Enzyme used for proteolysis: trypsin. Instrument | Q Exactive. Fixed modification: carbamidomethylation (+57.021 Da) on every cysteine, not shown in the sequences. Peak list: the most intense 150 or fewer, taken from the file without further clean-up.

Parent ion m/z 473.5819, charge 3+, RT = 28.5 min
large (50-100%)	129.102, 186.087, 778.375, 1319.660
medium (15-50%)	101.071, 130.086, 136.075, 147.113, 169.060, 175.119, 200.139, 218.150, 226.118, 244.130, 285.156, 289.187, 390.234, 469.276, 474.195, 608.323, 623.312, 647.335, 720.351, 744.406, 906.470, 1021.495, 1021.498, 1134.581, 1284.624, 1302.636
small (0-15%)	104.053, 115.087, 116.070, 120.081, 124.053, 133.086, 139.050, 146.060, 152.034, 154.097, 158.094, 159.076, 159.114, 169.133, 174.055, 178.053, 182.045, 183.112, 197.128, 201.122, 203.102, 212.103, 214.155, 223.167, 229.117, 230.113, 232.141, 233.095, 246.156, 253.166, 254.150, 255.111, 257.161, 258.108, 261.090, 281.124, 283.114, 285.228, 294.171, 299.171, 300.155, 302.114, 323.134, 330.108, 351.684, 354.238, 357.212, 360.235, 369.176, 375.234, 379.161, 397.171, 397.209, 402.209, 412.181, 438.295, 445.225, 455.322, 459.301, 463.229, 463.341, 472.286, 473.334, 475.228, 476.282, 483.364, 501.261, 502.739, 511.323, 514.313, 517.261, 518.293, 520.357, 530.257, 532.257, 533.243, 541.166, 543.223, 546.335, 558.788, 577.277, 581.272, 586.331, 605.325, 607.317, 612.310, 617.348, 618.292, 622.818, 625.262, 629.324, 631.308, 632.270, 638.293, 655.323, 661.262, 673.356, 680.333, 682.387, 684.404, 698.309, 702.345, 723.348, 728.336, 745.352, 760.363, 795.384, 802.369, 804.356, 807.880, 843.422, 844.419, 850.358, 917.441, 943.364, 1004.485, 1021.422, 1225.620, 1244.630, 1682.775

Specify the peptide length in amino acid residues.
It contains 13 residues.

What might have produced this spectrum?
  VGQIDKMEQTAAK (very high, 99%)

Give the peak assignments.
y1	147.113
y2	218.150
y3	289.187
y4	390.234
y5	518.293
y6	647.335
y7	778.375
y8	906.470
y9	1021.498
y10	1134.581
y12	1319.660
b3	285.156
y1-NH3	130.086
y2-H2O	200.139
y2-NH3	201.122
y6-H2O	629.324
y7-H2O	760.363
y8-NH3^2+	445.225
y9-NH3^2+	502.739
y10-H2O^2+	558.788
y11-H2O	1244.630
y11-H2O^2+	622.818
y11-NH3^2+	623.312
y12-NH3	1302.636
a2	129.102
a3	257.161
int(GQ)	186.087
int(QT-H2O)	212.103
int(ID)	229.117
int(QT)	230.113
int(ME-CO)	233.095
int(DK)	244.130
int(EQ)	258.108
int(ME)	261.090
int(GQI)	299.171
int(IDK)	357.212
immonium Q	101.071
immonium M	104.053

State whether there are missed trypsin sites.
1 skipped, after K6.

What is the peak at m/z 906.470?
The ion at m/z 906.470 is y8, corresponding to the last 8 residues (KMEQTAAK), charge 1+.

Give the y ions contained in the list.
y1, y2, y3, y4, y5, y6, y7, y8, y9, y10 and y12.

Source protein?
CR-type domain-containing protein (LOC112290664, A0A2K1JL20, Physcomitrium patens), residues 127 to 139.